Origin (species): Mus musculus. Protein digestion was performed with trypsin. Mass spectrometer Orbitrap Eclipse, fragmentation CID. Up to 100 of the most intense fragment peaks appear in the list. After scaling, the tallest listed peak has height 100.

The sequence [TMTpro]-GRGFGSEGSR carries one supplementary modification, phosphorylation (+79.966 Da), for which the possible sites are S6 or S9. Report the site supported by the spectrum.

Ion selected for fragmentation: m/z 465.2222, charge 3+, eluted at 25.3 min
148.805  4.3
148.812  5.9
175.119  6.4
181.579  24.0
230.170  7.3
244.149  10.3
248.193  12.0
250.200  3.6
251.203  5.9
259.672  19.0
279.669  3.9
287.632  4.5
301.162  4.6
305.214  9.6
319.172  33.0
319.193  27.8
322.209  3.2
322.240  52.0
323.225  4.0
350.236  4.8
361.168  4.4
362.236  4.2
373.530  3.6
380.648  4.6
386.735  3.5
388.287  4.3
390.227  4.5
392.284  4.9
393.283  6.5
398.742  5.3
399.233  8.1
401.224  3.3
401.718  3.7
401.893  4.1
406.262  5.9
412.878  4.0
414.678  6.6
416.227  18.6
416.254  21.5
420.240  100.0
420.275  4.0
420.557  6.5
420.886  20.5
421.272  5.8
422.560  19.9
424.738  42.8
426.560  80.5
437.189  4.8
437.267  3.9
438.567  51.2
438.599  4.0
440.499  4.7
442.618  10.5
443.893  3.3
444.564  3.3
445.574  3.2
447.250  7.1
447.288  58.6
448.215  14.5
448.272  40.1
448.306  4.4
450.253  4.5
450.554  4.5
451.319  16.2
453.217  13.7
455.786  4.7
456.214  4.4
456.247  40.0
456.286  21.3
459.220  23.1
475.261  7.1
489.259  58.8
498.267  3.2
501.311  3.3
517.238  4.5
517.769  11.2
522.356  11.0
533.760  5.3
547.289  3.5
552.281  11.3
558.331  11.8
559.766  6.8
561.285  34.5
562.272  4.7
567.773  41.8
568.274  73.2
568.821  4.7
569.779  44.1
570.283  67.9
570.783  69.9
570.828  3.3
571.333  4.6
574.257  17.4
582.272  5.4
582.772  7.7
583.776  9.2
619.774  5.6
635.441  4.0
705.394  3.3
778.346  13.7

The residue carrying it is S6: [TMTpro]-GRGFGS[Phospho]EGSR. The site that agrees with y3 at 319.172 and y4 at 448.215 is S6 and not S9.

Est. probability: 0.99
Peak annotations: y1 175.119, y3 319.172, y4 448.215, b1 362.236, b2 2+ 259.672, b5 2+ 390.227, y3-H2O 301.162, y5-H3PO4 517.238, y6-H3PO4 574.257, y6-H3PO4 2+ 287.632, y7-H3PO4 2+ 361.168, y8-H3PO4 778.346, b2-NH3 501.311, b3-NH3 558.331, b3-NH3 2+ 279.669, b4-NH3 705.394, b6-H3PO4 2+ 424.738, b7-H3PO4 2+ 489.259, b8-H3PO4 2+ 517.769, b9-H3PO4 2+ 561.285, prec-H2O 3+ 459.220, intact tag 305.214